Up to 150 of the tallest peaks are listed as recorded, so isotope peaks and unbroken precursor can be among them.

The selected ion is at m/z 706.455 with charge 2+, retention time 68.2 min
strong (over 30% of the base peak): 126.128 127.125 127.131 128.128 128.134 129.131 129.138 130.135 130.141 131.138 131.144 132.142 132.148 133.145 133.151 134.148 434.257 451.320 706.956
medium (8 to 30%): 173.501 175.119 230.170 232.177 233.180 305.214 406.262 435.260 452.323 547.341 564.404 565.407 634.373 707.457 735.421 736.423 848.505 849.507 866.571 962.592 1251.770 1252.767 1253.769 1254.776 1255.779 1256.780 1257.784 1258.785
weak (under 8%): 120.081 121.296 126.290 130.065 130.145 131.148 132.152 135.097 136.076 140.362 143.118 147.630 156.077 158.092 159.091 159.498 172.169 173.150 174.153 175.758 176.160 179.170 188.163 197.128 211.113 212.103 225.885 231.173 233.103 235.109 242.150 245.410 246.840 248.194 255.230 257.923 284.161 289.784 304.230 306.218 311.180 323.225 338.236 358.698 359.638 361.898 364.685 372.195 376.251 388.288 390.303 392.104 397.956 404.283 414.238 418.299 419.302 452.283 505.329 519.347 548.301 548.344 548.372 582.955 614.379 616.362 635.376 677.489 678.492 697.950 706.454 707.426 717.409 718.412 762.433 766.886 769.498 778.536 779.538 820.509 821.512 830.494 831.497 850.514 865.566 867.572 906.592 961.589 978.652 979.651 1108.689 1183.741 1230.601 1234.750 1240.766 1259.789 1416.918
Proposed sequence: [TMTpro]-ELSTLLK[TMTpro] [medium, 80%] / [TMTpro]-EISTLLK[TMTpro] [very low, 20%]
Mass alone cannot separate the I and L versions.
Precursor neutral mass: 1410.895 Da
Fragment assignments under the best match:
tag reporter 128.134
tag reporter 132.142
tag reporter 131.138
tag reporter 132.148
tag reporter 133.145
tag reporter 130.135
tag reporter 127.131
tag reporter 129.131
tag reporter 129.138
tag reporter 130.141
tag reporter 127.125
tag reporter 131.144
tag reporter 126.128
tag reporter 134.148
tag reporter 133.151
tag reporter 128.128
y(1) 451.320
b(1) 434.257
tag ion 305.214
y(2) 564.404
y(1) 13C 452.323
b(1) 13C 435.260
y(2) 13C 565.407
b(2) 547.341
a(1) 406.262
b(4) 735.421
b(5) 848.505
b(3) 634.373
b(3) 13C 635.376
y(5) 865.566
b(6) 961.589
y(4) 778.536
b(2) 13C 548.344
y(3) 677.489
b(4)-H2O 717.409
tag ion 13C 306.218
y(4) 13C 779.538
b(5)-H2O 830.494
parent++ 706.454
a(2) 519.347
y(6) 978.652
a(5) 13C 821.512
b(3)-H2O 616.362
a(5) 820.509
a(4) 707.426
tag reporter 130.145
tag reporter 132.152
tag reporter 131.148

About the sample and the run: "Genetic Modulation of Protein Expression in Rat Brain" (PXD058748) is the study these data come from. Organism of origin: Rattus norvegicus. Sample details: material: whole brain. The peptides come from proteins digested with trypsin. For these measurements the instrument was Orbitrap Fusion and fragmentation was done by HCD.